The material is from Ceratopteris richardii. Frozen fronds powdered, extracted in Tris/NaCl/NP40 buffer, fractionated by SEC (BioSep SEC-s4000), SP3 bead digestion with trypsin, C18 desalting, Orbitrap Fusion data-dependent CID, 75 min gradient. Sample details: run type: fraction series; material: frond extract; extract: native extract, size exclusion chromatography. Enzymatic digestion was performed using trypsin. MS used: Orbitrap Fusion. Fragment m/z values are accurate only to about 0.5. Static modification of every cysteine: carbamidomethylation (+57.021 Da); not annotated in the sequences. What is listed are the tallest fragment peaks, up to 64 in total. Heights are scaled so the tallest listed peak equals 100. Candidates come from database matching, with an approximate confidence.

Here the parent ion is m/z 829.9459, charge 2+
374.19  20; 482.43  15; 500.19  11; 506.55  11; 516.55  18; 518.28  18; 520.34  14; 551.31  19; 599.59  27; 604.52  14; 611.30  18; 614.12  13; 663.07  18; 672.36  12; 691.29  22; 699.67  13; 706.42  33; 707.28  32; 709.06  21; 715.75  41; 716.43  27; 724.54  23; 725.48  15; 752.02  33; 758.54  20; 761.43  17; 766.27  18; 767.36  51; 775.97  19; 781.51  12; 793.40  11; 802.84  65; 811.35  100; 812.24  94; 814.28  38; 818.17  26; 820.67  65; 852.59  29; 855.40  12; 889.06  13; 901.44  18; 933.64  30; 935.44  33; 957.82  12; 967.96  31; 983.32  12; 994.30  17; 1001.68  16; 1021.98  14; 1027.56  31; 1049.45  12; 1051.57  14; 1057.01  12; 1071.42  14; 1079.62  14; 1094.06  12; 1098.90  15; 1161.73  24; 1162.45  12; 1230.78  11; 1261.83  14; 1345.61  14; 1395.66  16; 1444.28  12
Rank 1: DLPTALISSVDATVEK
Confidence: strong, 90%
Theoretical neutral mass: 1657.8774 Da
Mass error: -0.1 ppm
Intensity explained: 25%
Species: Ceratopteris richardii
Stretches of unproven order: D1-L2, P3-A5, V10-K16
Peak labels:
611.30 → b6
706.42 → b7-18
715.75 → y14^2
724.54 → b7
761.43 → y7
793.40 → b8-18
811.35 → b8
820.67 → precursor-18^2
935.44 → y9
1161.73 → y11